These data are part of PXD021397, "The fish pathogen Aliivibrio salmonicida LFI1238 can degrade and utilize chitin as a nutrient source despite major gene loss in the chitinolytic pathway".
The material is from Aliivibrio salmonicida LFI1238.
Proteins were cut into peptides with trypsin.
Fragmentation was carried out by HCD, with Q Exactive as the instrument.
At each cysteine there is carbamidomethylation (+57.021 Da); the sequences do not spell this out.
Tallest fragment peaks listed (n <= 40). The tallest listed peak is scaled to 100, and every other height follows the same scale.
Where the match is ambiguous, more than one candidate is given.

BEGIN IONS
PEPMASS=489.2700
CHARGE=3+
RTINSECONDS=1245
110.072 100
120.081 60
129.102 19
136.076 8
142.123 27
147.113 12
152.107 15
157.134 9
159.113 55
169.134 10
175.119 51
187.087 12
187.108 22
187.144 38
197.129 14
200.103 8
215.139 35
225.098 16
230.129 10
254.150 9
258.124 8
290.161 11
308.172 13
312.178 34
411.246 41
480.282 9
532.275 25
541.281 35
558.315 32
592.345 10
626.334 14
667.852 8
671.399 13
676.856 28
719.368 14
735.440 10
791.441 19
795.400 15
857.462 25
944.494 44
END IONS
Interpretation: LTGLHSGELFVHR
Assignment confidence: 0.99
Explained intensity: 69%
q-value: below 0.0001
Source protein: Carbonic anhydrase (can, B6ELE8)
Neutral mass: 1464.788 Da
Residues whose order the peaks leave open: G3-L4, G7-E8
Assigned peaks:
110.07 immonium H
120.08 immonium F
175.12 y1+
187.14 a2+
197.13 b2-H2O+
215.14 b2+
225.10 internal HS
254.15 b3-H2O+
308.17 internal GLH
312.18 y2+
411.25 y3+
532.28 y9-H2O++
541.28 y9++
558.32 y4+
626.33 y11++
667.85 y12-H2O++
671.40 y5+
676.86 y12++
795.40 b8+
857.46 y7+
944.49 y8+